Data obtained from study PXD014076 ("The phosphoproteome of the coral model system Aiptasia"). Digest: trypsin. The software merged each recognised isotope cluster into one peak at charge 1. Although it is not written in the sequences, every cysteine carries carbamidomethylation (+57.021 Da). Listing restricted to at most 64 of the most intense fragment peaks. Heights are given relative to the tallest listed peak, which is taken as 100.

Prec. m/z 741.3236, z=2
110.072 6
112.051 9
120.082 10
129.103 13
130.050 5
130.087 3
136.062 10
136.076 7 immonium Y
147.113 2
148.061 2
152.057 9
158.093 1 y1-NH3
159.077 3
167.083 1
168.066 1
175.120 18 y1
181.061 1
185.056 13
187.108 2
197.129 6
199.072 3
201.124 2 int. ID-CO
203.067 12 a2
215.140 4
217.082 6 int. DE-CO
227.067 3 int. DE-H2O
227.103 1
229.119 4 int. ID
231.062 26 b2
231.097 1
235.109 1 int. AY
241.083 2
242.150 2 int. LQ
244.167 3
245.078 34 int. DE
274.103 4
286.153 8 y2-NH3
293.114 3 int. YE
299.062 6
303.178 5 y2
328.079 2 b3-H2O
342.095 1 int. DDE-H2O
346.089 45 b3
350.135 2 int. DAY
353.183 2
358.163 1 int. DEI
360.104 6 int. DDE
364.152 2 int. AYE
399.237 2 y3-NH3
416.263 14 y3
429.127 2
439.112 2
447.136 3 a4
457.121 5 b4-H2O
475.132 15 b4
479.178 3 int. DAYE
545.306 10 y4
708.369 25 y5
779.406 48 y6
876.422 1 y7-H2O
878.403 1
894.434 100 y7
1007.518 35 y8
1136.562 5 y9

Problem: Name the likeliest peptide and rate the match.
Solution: DDDEIDAYELQR [99%]

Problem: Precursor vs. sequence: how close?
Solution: We calculate m/z 741.3232, so the error is +0.6 ppm.

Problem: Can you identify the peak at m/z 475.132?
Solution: The peak at m/z 475.132 is the ion b4, which here means the first 4 residues (DDDE), charge 1+.